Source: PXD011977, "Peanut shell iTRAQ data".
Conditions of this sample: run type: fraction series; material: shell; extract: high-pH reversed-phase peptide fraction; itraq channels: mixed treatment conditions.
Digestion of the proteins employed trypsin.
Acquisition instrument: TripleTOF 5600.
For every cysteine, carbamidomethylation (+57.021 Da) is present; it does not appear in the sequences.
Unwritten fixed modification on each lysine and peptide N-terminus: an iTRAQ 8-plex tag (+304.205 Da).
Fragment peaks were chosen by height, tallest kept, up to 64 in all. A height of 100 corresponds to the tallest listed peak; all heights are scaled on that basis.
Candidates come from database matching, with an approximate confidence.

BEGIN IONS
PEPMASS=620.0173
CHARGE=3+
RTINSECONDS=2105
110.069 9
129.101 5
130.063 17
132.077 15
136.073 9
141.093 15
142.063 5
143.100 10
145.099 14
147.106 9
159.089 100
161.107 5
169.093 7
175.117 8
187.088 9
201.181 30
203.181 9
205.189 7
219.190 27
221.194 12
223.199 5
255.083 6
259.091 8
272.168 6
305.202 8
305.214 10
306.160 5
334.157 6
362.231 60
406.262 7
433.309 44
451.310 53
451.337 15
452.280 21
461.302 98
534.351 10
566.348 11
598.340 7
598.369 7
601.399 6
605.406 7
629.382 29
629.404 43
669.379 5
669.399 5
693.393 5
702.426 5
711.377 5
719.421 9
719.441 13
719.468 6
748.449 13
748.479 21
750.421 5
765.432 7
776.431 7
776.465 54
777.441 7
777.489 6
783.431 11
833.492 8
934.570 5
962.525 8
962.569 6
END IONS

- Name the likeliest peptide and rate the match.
  GVPAFWLNAM[Oxidation]K (prob. 0.99)

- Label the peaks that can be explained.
  159.089 [imm W] | 362.231 [b1] | 433.309 [a2] | 451.310 [y1] | 461.302 [b2] | 534.351 [y2-CH4SO] | 598.340 [y2] | 629.382 [b4] | 669.399 [y3] | 776.465 [b5] | 783.431 [y4] | 962.525 [b6]